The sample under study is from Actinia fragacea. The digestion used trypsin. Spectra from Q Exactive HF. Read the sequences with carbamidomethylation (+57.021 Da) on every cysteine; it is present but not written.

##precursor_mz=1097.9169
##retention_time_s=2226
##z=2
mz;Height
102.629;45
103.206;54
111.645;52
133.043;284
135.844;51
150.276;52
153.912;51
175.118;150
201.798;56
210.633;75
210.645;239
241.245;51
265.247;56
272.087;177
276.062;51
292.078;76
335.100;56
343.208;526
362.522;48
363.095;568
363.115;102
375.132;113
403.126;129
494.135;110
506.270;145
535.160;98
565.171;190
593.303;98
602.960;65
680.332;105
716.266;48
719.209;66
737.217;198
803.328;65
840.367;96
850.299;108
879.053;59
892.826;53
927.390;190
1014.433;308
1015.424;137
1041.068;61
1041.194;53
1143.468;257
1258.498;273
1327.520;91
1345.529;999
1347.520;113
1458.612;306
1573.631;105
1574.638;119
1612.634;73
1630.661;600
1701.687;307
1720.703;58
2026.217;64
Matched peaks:
  133.043 imm. C(cam)
  175.118 y1+
  276.062 internal-DC
  292.078 internal-CM
  335.100 a3+
  343.208 y3+
  363.095 b3+
  363.115 internal-CMA
  375.132 internal-MAGD
  494.135 b4+
  506.270 y4+
  565.171 b5+
  593.303 y5+
  680.332 y6+
  719.209 b7-H2O+
  737.217 b7+
  840.367 y7+
  850.299 b8+
  927.390 y8+
  1014.433 y9+
  1143.468 y10+
  1258.498 y11+
  1327.520 y12-H2O+
  1345.529 y12+
  1458.612 y13+
  1573.631 y14+
  1574.638 y14+ isotope
  1612.634 y15-H2O+
  1630.661 y15+
  1701.687 y16+
Ranking:
1) SDCMAGDISDESSCSSYPAR - firm
Mods: only the fixed ones | Monoisotopic mass: 2193.8249 Da | Precursor error: -2.6 ppm | Intensity explained: 77% | Bond coverage: 16 of 19 | From protein: MAM and LDL-receptor class A domain-containing protein 2-like (LOC116297172, A0A6P8I808) | Neutral mass: 2193.819 Da | Residues whose order the peaks leave open: S1-C3, P18-A19